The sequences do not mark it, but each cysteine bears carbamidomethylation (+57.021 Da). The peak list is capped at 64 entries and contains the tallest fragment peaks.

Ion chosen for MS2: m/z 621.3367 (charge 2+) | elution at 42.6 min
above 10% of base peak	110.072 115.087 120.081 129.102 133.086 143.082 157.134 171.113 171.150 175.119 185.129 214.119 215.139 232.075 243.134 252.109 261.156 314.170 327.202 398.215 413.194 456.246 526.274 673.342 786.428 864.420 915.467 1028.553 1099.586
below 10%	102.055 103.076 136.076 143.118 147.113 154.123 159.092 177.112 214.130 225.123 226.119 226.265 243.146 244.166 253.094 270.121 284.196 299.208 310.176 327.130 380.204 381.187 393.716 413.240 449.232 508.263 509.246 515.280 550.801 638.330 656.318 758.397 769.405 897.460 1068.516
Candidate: (+43.01)-VALEIFQHNK 0.90
Modified residues: carbamylation on the N-terminus; Theoretical neutral mass: 1240.6564 Da; Error: +2.0 ppm; Explained intensity: 80%; Bonds covered: 9 of 9; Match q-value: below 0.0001; From protein: Large ribosomal subunit protein mL39 (Mrpl39, Q9JKF7); Species: Mus musculus; Precursor neutral mass: 1240.659 Da
Peak identities: immonium E at 102.055, immonium H at 110.072, a1 at 115.087, immonium F at 120.081, y1-H2O at 129.102, b1 at 143.082, y1 at 147.113, int(AL-CO) at 157.134, int(AL) at 185.129, b2 at 214.119, int(LE-CO) at 215.139, int(LE-H2O) at 225.123, int(LE) at 243.134, y2-H2O at 243.146, int(HN) at 252.109, y2 at 261.156, a3 at 299.208, int(ALE) at 314.170, b3 at 327.202, y3-H2O at 380.204, y3-NH3 at 381.187, y6²⁺ at 393.716, y3 at 398.215, int(FQH) at 413.194, y7-H2O²⁺ at 449.232, b4 at 456.246, y4-H2O at 508.263, y4-NH3 at 509.246, y4 at 526.274, y5-NH3 at 656.318, y5 at 673.342, y6-NH3 at 769.405, y6 at 786.428, y7-H2O at 897.460, y7 at 915.467, y8 at 1028.553, y9 at 1099.586

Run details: Species: Mus musculus. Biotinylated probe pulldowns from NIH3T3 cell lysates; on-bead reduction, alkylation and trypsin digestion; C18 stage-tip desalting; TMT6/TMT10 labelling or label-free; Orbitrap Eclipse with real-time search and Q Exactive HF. The sample: strain: NIH3T3; material: cell lysate; extract: biotinylated 20(S)-hydroxycholesterol probe pulldown. Enzymatic digestion was performed using trypsin. Precursors were fragmented using HCD.